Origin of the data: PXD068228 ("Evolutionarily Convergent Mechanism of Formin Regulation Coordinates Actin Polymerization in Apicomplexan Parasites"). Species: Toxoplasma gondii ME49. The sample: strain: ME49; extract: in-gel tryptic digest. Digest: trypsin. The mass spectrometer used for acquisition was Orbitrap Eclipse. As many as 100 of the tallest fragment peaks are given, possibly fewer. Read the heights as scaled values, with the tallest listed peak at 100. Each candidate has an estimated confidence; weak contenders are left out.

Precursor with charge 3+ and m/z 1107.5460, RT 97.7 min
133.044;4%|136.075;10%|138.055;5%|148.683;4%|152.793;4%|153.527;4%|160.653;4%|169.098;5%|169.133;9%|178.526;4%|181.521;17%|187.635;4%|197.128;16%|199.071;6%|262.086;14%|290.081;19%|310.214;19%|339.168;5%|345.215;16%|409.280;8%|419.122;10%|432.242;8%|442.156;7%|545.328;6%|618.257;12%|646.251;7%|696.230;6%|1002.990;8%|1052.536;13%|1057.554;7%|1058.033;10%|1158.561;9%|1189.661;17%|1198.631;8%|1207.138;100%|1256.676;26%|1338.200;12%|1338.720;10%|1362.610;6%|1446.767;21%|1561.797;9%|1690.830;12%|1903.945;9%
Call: C[+57.0215]EEGGLYVPVIVTNVEDQEPYRVELSPTK (99%)
Modified residues: carbamidomethylation on C1 | Matched intensity: 77% | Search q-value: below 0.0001 | Protein: Transmembrane protein (TGME49_204340, S8F2P8) | Species: Toxoplasma gondii | Measured neutral mass: 3319.616 Da
Identified fragments:
345.215	y3
432.242	y4
545.328	y5
1189.661	y10
1446.767	y12
1561.797	y13
1690.830	y14
1903.945	y16
1002.990	y17^2
1052.536	y18^2
1207.138	y21^2
1256.676	y22^2
1338.200	y23^2
290.081	b2
419.122	b3
646.251	b6
1198.631	y21-NH3^2
133.044	a1
262.086	a2
618.257	a6
169.133	int VP-CO
197.128	int VP
310.214	int PVI
409.280	int VPVI
136.075	immonium Y